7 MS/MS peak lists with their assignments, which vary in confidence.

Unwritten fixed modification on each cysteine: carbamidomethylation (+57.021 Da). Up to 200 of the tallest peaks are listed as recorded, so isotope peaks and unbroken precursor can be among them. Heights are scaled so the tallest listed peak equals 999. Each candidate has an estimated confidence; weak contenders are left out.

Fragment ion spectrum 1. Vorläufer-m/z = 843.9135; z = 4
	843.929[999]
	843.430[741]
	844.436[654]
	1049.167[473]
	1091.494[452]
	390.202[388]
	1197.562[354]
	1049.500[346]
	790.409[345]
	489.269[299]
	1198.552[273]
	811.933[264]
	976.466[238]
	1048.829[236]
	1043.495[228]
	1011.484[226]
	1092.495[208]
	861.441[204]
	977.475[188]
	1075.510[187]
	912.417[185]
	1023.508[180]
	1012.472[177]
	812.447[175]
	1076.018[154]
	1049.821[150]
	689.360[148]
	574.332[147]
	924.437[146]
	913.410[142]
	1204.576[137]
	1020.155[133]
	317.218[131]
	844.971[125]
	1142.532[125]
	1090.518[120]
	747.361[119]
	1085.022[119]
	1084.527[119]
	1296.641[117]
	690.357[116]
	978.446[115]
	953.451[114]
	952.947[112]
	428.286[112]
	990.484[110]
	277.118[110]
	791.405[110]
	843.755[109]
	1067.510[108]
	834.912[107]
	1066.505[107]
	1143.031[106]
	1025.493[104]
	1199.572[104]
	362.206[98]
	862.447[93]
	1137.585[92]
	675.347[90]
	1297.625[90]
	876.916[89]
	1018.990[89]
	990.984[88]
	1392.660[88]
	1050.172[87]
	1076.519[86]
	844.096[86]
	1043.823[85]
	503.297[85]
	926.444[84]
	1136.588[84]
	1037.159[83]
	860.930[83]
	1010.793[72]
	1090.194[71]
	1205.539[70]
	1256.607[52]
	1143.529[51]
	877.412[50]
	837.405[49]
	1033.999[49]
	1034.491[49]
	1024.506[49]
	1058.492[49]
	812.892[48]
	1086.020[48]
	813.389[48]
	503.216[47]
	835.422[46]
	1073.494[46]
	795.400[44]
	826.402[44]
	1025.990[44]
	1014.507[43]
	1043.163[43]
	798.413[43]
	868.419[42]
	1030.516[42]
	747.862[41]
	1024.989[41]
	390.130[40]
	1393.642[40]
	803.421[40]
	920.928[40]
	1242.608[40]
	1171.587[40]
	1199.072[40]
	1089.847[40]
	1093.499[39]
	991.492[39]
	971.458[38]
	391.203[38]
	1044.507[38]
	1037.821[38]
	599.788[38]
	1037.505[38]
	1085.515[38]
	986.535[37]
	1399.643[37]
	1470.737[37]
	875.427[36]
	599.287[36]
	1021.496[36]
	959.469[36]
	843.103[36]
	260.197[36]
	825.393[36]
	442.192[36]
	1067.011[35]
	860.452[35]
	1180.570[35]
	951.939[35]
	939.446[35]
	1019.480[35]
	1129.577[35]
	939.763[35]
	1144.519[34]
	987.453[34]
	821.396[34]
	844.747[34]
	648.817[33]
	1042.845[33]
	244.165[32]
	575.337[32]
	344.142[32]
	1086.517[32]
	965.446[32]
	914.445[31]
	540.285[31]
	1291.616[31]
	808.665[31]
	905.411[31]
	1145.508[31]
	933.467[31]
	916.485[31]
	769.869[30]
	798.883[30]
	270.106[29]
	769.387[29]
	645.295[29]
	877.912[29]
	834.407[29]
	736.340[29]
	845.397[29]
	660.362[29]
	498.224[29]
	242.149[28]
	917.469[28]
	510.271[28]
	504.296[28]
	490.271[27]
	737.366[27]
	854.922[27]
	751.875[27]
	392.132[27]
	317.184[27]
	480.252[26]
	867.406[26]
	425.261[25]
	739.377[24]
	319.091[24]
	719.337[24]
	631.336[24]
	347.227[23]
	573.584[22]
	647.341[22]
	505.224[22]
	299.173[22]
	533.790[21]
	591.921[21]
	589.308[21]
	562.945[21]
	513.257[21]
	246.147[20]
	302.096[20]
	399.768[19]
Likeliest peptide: NLSQILSDREEIAHNMQSTLDDATDAWGIK as its M+1 isotope (high, 90%)
Fragment assignments: 260.197 = y2, 317.218 = y3, 503.297 = y4, 574.332 = y5, 689.360 = y6, 790.409 = y7, 861.441 = y8, 976.466 = y9, 1091.494 = y10, 1204.576 = y11, 1392.660 = y13, 951.939 = y17++, 987.453 = y18++, 834.407 = y22+++, 939.446 = y25+++, 1048.829 = y28+++, 860.930 = b15++, 926.444 = b16++, 990.484 = b17++, 1033.999 = b18++, 1084.527 = b19++, 1291.616 = b23++, 1399.643 = b25++, 1073.494 = y10-H2O, 978.446 = y18-H2O++, 795.400 = b14-NH3++, 1024.989 = b18-H2O++, 1025.493 = b18-NH3++, 1075.510 = b19-H2O++, 302.096 = internal DDA, 344.142 = internal LDD, 504.296 = y4 13C, 575.337 = y5 13C, 690.357 = y6 13C, 862.447 = y8 13C, 977.475 = y9 13C, 990.984 = b17++ 13C, 991.492 = b17++ 13C2, 1025.990 = b18-NH3++ 13C, 1049.167 = y28+++ 13C, 1049.500 = y28+++ 13C2, 1076.018 = b19-H2O++ 13C, 1076.519 = b19-H2O++ 13C2, 1085.022 = b19++ 13C, 1085.515 = b19++ 13C2, 1086.020 = b19++ 13C3, 1092.495 = y10 13C, 1093.499 = y10 13C2

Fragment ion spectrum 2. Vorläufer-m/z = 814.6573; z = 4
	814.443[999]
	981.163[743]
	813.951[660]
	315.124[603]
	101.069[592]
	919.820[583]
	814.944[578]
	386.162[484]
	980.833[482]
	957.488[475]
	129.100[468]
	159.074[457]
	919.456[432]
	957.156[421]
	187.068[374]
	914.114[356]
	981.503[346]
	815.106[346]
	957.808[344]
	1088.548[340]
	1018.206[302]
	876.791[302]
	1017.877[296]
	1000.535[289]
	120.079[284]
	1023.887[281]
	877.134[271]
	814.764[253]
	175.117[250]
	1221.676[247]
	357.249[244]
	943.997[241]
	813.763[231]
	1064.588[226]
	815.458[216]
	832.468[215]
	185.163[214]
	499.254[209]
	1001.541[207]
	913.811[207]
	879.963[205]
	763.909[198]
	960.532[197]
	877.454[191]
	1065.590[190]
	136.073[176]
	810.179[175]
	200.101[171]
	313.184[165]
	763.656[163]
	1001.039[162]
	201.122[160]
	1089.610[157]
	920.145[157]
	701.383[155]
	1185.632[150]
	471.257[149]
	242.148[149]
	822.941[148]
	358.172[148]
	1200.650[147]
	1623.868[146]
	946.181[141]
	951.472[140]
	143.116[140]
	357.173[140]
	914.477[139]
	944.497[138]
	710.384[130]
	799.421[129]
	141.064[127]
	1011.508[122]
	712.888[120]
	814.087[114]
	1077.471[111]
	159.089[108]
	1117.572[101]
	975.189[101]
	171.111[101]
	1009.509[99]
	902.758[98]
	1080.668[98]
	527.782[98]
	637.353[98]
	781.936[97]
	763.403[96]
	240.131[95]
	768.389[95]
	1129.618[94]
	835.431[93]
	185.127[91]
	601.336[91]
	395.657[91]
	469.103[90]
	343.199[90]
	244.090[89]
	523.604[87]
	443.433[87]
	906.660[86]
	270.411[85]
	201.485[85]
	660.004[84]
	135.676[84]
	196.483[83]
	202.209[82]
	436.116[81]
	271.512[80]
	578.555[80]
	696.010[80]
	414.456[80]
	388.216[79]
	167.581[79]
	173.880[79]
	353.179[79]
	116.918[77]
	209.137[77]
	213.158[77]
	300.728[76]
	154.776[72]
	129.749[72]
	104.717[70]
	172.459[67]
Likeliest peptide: GEQALQDAWQKLQDLEEALQQSKEELAR as its M+1 isotope (low, 40%) / GEQALQ[+0.9840]DAWQKLQDLEEALQQSKEELAR (very low, 25%) / GEQALQDAWQ[+0.9840]KLQDLEEALQQSKEELAR (very low, 25%)
Fragment assignments under the best match: 175.117 = y1, 832.468 = y7, 1088.548 = y9, 601.336 = y10++, 701.383 = y12++, 879.963 = y15++, 1000.535 = y17++, 876.791 = y22+++, 919.456 = y23+++, 957.156 = y24+++, 980.833 = y25+++, 187.068 = b2, 315.124 = b3, 386.162 = b4, 499.254 = b5, 471.257 = y4-NH3, 159.074 = a2, 358.172 = a4, 313.184 = internal QAL, 357.173 = internal LQD, 101.069 = immonium Q, 159.089 = immonium W, 957.488 = y24+++ 13C, 981.163 = y25+++ 13C, 981.503 = y25+++ 13C2, 1001.039 = y17++ 13C, 1001.541 = y17++ 13C2

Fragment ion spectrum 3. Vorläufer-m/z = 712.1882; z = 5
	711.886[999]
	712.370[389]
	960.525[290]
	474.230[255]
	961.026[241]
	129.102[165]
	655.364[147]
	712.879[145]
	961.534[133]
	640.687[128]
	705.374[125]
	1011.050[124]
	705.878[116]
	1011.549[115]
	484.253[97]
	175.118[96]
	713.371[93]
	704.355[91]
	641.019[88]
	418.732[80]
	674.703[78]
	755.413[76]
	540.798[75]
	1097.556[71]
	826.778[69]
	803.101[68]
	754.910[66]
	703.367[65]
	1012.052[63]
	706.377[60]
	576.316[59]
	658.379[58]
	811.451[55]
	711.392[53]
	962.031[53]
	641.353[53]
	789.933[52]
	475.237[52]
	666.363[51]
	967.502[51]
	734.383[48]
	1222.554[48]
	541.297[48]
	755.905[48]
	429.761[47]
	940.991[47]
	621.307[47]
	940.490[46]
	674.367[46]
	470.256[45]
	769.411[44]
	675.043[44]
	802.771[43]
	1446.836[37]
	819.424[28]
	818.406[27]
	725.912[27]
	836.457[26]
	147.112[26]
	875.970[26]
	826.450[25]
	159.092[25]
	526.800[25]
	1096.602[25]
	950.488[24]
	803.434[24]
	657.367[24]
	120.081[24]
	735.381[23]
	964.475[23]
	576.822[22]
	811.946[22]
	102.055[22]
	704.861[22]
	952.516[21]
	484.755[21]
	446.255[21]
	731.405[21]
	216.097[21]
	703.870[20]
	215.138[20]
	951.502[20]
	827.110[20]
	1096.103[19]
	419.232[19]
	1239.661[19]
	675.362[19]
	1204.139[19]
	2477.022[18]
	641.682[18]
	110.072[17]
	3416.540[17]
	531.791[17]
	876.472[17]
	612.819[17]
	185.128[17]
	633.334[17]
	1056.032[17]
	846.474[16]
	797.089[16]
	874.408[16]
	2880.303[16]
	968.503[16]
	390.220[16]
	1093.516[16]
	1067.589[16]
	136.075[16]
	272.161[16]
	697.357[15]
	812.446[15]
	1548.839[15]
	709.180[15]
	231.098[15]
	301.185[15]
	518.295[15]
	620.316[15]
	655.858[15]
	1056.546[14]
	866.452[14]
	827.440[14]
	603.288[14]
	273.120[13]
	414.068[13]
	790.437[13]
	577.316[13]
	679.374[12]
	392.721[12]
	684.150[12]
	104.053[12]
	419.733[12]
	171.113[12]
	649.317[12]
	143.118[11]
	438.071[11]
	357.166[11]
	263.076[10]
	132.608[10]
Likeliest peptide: KTLADHLGMIAGGTGITPMLQLIRHITKDPSDR (very high, 99%)
Fragment assignments: 175.118 = y1, 474.230 = y4, 818.406 = y7, 612.819 = y10++, 725.912 = y12++, 789.933 = y13++, 846.474 = y14++, 960.525 = y16++, 640.687 = y16+++, 1011.050 = y17++, 674.367 = y17+++, 1067.589 = y18++, 1096.103 = y19++, 802.771 = y22+++, 826.450 = y23+++, 666.363 = b6, 390.220 = b7++, 836.457 = b8, 418.732 = b8++, 967.502 = b9, 484.253 = b9++, 540.798 = b10++, 576.316 = b11++, 633.334 = b13++, 819.424 = b17++, 273.120 = y2-NH3, 649.317 = b6-NH3, 950.488 = b9-NH3, 531.791 = b10-H2O++, 703.367 = b15-H2O++, 143.118 = internal LG-CO, 171.113 = internal LG, 185.128 = internal LA, 215.138 = internal TL, 216.097 = internal GGT, 272.161 = internal TGI, 104.053 = immonium M, 110.072 = immonium H, 419.232 = b8++ 13C, 419.733 = b8++ 13C2, 475.237 = y4 13C, 484.755 = b9++ 13C, 541.297 = b10++ 13C, 576.822 = b11++ 13C, 641.019 = y16+++ 13C, 641.353 = y16+++ 13C2, 641.682 = y16+++ 13C3, 674.703 = y17+++ 13C, 675.043 = y17+++ 13C2, 703.870 = b15-H2O++ 13C, 790.437 = y13++ 13C, 803.101 = y22+++ 13C, 803.434 = y22+++ 13C2, 826.778 = y23+++ 13C, 827.110 = y23+++ 13C2, 827.440 = y23+++ 13C3, 961.026 = y16++ 13C, 961.534 = y16++ 13C2, 962.031 = y16++ 13C3, 968.503 = b9 13C, 1011.549 = y17++ 13C, 1012.052 = y17++ 13C2, 1096.602 = y19++ 13C

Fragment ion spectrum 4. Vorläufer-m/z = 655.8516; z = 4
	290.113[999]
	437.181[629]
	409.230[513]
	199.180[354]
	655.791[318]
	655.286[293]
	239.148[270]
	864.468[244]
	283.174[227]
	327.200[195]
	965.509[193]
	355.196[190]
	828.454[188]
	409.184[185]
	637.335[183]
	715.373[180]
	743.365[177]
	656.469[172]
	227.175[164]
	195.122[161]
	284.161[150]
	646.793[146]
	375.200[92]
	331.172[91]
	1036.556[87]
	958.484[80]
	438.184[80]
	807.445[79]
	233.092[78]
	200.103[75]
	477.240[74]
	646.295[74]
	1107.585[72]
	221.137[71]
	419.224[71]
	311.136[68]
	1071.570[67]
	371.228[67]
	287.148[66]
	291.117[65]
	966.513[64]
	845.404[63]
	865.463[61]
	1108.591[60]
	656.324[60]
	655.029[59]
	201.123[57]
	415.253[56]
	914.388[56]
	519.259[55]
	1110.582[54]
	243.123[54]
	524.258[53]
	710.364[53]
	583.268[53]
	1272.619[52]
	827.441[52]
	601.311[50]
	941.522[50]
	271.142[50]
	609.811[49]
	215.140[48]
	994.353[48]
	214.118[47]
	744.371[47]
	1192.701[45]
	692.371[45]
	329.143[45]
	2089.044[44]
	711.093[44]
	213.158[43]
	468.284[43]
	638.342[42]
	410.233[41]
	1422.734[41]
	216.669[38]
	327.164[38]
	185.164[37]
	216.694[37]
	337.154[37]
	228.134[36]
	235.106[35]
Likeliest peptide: LISPESTVMLLEAQAATGGIIDPHR as its M+1 isotope (high, 90%)
Fragment assignments: 409.230 = y3, 524.258 = y4, 637.335 = y5, 807.445 = y7, 864.468 = y8, 965.509 = y9, 1036.556 = y10, 1107.585 = y11, 227.175 = b2, 827.441 = b8, 958.484 = b9, 1071.570 = b10, 609.811 = y12-NH3++, 710.364 = b7-H2O, 199.180 = a2, 228.134 = internal GGI, 311.136 = internal EAQ-H2O, 329.143 = internal EAQ, 410.233 = y3 13C, 638.342 = y5 13C, 966.513 = y9 13C, 1108.591 = y11 13C

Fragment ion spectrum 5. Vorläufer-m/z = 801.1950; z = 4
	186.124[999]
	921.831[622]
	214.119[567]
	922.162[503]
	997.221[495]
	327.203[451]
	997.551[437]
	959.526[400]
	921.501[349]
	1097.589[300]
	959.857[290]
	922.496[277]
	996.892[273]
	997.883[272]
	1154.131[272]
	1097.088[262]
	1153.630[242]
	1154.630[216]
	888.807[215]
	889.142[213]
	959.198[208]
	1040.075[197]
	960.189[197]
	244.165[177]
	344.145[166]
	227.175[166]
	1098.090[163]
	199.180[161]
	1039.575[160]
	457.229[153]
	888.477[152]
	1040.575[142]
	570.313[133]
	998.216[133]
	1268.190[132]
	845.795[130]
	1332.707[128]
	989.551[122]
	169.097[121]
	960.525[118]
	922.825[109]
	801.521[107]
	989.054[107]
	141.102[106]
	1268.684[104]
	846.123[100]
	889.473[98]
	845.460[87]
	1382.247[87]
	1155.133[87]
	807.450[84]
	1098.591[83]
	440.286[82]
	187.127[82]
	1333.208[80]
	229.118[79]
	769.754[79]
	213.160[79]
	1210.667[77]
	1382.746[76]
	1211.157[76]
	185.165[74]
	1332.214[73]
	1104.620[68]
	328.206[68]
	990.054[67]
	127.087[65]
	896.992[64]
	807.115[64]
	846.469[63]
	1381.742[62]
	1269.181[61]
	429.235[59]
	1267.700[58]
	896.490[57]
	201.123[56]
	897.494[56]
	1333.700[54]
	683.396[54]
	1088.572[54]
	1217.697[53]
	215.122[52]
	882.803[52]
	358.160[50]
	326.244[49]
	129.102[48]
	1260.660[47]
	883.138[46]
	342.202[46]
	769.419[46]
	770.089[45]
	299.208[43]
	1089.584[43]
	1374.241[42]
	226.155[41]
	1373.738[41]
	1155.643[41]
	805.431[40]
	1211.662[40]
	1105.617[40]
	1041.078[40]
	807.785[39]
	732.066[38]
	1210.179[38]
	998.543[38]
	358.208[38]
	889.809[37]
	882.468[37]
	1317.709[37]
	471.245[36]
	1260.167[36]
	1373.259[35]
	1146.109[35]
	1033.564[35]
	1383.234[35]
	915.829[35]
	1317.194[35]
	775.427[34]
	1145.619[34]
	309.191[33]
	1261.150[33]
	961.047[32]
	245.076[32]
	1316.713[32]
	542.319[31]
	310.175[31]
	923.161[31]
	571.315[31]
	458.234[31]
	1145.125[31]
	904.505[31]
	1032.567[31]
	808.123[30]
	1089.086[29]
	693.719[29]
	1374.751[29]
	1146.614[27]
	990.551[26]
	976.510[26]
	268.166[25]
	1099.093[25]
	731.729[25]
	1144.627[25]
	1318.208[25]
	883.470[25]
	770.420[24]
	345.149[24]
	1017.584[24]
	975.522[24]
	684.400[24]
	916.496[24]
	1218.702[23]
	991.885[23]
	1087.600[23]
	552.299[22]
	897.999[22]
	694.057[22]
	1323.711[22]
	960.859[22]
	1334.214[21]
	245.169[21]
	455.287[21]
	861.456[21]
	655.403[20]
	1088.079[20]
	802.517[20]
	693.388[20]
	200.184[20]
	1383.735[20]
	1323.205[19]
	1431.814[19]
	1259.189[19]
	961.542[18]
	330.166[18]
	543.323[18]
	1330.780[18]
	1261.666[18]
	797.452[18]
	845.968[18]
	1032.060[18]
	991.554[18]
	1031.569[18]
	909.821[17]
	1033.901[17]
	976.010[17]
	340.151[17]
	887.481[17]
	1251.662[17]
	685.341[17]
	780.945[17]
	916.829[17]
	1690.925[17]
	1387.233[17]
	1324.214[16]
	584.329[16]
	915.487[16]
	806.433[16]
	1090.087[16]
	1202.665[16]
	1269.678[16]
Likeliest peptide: NVLIVEDIIDTGKTMQTLLSLVRQYNPK (very high, 99%)
Fragment assignments: 244.165 = y2, 358.208 = y3, 805.431 = y6, 904.505 = y7, 1017.584 = y8, 1104.620 = y9, 1217.697 = y10, 1330.780 = y11, 1431.814 = y12, 1690.925 = y14, 896.490 = y15++, 989.054 = y17++, 1039.575 = y18++, 693.388 = y18+++, 1097.088 = y19++, 731.729 = y19+++, 1153.630 = y20++, 769.419 = y20+++, 1210.179 = y21++, 807.115 = y21+++, 1267.700 = y22++, 845.460 = y22+++, 1332.214 = y23++, 888.477 = y23+++, 1381.742 = y24++, 921.501 = y24+++, 959.198 = y25+++, 996.892 = y26+++, 214.119 = b2, 327.203 = b3, 440.286 = b4, 129.102 = y1-H2O, 226.155 = y2-H2O, 887.481 = y7-NH3, 1087.600 = y9-NH3, 1088.079 = y19-H2O++, 1088.572 = y19-NH3++, 1144.627 = y20-H2O++, 1259.189 = y22-NH3++, 1323.205 = y23-H2O++, 309.191 = b3-H2O, 310.175 = b3-NH3, 186.124 = a2, 299.208 = a3, 185.165 = internal VL-CO, 199.180 = internal LI-CO, 201.123 = internal LS, 213.160 = internal VL, 227.175 = internal LI, 229.118 = internal VE, 245.076 = internal ED, 326.244 = internal VLI, 330.166 = internal IDT, 340.151 = internal EDI-H2O, 342.202 = internal IVE, 344.145 = internal VED, 358.160 = internal EDI, 455.287 = internal LIVE, 457.229 = internal IVED, 471.245 = internal EDII, 187.127 = a2 13C, 200.184 = internal LI-CO 13C, 215.122 = b2 13C, 245.169 = y2 13C, 328.206 = b3 13C, 345.149 = internal VED 13C, 458.234 = internal IVED 13C, 693.719 = y18+++ 13C, 694.057 = y18+++ 13C2, 732.066 = y19+++ 13C, 769.754 = y20+++ 13C, 770.089 = y20+++ 13C2, 770.420 = y20+++ 13C3, 806.433 = y6 13C, 807.450 = y21+++ 13C, 807.785 = y21+++ 13C2, 808.123 = y21+++ 13C3, 845.795 = y22+++ 13C, 846.123 = y22+++ 13C2, 888.807 = y23+++ 13C, 889.142 = y23+++ 13C2, 889.473 = y23+++ 13C3, 896.992 = y15++ 13C, 897.494 = y15++ 13C2, 897.999 = y15++ 13C3, 921.831 = y24+++ 13C, 922.162 = y24+++ 13C2, 922.496 = y24+++ 13C3, 959.526 = y25+++ 13C, 959.857 = y25+++ 13C2, 960.189 = y25+++ 13C3, 989.551 = y17++ 13C, 990.054 = y17++ 13C2, 990.551 = y17++ 13C3, 997.221 = y26+++ 13C, 997.551 = y26+++ 13C2, 997.883 = y26+++ 13C3, 1040.075 = y18++ 13C, 1040.575 = y18++ 13C2, 1041.078 = y18++ 13C3, 1097.589 = y19++ 13C, 1098.090 = y19++ 13C2, 1098.591 = y19++ 13C3, 1105.617 = y9 13C, 1145.125 = y20-H2O++ 13C, 1145.619 = y20-H2O++ 13C2, 1154.131 = y20++ 13C, 1154.630 = y20++ 13C2, 1155.133 = y20++ 13C3, 1218.702 = y10 13C, 1323.711 = y23-H2O++ 13C, 1324.214 = y23-H2O++ 13C2, 1332.707 = y23++ 13C, 1333.208 = y23++ 13C2, 1333.700 = y23++ 13C3, 1382.247 = y24++ 13C, 1382.746 = y24++ 13C2

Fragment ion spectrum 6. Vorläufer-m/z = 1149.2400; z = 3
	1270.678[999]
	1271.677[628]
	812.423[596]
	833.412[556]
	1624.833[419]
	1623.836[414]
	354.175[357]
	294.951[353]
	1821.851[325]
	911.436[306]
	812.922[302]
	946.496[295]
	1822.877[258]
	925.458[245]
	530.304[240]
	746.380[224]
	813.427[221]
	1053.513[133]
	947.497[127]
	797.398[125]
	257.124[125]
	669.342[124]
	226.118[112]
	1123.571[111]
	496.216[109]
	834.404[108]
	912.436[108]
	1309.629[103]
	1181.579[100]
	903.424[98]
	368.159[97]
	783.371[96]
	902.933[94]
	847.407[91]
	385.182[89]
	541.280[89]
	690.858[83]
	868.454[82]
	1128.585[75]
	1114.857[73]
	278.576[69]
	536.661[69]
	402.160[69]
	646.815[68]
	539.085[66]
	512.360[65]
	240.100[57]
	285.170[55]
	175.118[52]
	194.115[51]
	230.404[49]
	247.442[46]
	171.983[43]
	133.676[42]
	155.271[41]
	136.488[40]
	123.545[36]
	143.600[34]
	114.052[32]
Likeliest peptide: RQQQQQQQQQQQQQPQQPQVLSSEGGQLR as its M+1 isotope (high, 90%)
Fragment assignments: 175.118 = y1, 530.304 = y5, 746.380 = y7, 833.412 = y8, 946.496 = y9, 1270.678 = y12, 1623.836 = y15, 812.423 = y15++, 285.170 = b2, 541.280 = b4, 669.342 = b5, 797.398 = b6, 925.458 = b7, 1053.513 = b8, 1181.579 = b9, 1309.629 = b10, 783.371 = b12++, 847.407 = b13++, 1821.851 = b14, 911.436 = b14++, 690.858 = y13-H2O++, 1123.571 = y20-H2O++, 646.815 = b10-NH3++, 902.933 = b14-NH3++, 226.118 = internal QP, 257.124 = internal QQ, 354.175 = internal QQP, 385.182 = internal QQQ, 812.922 = y15++ 13C, 813.427 = y15++ 13C2, 947.497 = y9 13C, 1271.677 = y12 13C, 1624.833 = y15 13C

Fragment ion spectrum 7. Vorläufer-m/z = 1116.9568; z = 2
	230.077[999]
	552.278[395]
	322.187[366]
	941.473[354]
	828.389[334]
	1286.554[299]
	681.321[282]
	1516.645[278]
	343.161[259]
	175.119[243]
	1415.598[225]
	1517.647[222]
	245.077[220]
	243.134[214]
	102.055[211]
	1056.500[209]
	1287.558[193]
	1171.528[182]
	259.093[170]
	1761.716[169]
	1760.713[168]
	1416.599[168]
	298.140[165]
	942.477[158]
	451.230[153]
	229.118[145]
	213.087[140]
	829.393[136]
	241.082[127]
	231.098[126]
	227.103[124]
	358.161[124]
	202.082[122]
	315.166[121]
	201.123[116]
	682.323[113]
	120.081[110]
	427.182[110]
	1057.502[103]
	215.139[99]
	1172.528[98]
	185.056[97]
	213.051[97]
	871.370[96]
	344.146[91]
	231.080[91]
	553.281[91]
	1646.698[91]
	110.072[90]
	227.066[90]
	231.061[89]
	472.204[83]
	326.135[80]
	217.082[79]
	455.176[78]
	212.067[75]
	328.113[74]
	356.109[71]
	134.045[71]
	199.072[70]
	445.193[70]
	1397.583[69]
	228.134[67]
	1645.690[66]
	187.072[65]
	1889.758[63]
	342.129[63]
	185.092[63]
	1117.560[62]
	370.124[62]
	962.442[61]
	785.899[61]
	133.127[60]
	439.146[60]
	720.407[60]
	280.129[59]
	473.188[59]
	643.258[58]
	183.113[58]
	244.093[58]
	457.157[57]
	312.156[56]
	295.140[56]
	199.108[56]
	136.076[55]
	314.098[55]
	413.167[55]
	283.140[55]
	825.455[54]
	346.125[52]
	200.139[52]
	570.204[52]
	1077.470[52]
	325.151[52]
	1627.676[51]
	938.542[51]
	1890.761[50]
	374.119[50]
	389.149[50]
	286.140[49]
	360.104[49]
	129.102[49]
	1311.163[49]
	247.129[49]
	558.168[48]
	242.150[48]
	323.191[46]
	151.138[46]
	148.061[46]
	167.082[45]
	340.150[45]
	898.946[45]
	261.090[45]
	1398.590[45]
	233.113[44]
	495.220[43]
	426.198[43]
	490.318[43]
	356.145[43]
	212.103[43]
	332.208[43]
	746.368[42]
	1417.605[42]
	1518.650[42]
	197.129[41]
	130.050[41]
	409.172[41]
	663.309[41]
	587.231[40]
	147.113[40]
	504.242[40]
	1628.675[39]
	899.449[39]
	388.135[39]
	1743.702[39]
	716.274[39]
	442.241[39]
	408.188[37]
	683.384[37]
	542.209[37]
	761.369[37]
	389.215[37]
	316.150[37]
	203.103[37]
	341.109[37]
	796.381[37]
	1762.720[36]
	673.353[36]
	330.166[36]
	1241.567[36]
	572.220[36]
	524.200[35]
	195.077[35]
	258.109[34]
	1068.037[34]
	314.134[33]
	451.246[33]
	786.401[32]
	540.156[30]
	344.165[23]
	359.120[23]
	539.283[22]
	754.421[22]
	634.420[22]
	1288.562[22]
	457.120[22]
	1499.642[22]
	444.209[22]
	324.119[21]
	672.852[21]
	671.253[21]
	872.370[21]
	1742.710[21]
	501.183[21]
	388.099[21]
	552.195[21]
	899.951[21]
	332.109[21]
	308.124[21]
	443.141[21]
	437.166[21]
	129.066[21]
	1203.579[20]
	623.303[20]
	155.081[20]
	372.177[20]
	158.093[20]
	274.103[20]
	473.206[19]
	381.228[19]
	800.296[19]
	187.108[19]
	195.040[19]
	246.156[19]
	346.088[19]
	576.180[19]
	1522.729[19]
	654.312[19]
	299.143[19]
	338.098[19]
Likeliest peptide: DNLEDETEDDDLFETEFR as its M+1 isotope (high, 90%)
Fragment assignments: 175.119 = y1, 322.187 = y2, 451.230 = y3, 552.278 = y4, 681.321 = y5, 828.389 = y6, 941.473 = y7, 1056.500 = y8, 1171.528 = y9, 1286.554 = y10, 1415.598 = y11, 1516.645 = y12, 1645.690 = y13, 1760.713 = y14, 1889.758 = y15, 230.077 = b2, 343.161 = b3, 472.204 = b4, 587.231 = b5, 716.274 = b6, 158.093 = y1-NH3, 663.309 = y5-H2O, 1397.583 = y11-H2O, 1627.676 = y13-H2O, 1742.710 = y14-H2O, 1743.702 = y14-NH3, 212.067 = b2-H2O, 213.051 = b2-NH3, 325.151 = b3-H2O, 326.135 = b3-NH3, 455.176 = b4-NH3, 570.204 = b5-NH3, 800.296 = b7-NH3, 202.082 = a2, 315.166 = a3, 444.209 = a4, 200.139 = internal NL-CO, 201.123 = internal DL-CO, 203.103 = internal ET-CO, 213.087 = internal ET-H2O, 215.139 = internal LE-CO, 217.082 = internal ED-CO, 227.066 = internal ED-H2O, 228.134 = internal NL, 229.118 = internal DL, 231.061 = internal DD, 231.098 = internal ET, 243.134 = internal LE, 245.077 = internal ED, 328.113 = internal DET-H2O, 340.150 = internal LED-H2O, 344.146 = internal DDL, 346.088 = internal DDD, 346.125 = internal DET, 356.109 = internal EDE-H2O, 358.161 = internal LED, 360.104 = internal EDD, 374.119 = internal EDE, 102.055 = immonium E, 120.081 = immonium F, 231.080 = b2 13C, 323.191 = y2 13C, 344.165 = b3 13C, 473.206 = b4 13C, 553.281 = y4 13C, 682.323 = y5 13C, 829.393 = y6 13C, 942.477 = y7 13C, 1057.502 = y8 13C, 1172.528 = y9 13C, 1287.558 = y10 13C, 1288.562 = y10 13C2, 1398.590 = y11-H2O 13C, 1416.599 = y11 13C, 1417.605 = y11 13C2, 1517.647 = y12 13C, 1518.650 = y12 13C2, 1628.675 = y13-H2O 13C, 1646.698 = y13 13C, 1761.716 = y14 13C, 1762.720 = y14 13C2, 1890.761 = y15 13C

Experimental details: Sampled organism(s): Homo sapiens. Protein digestion was performed with trypsin. Tandem mass spectra were obtained by HCD.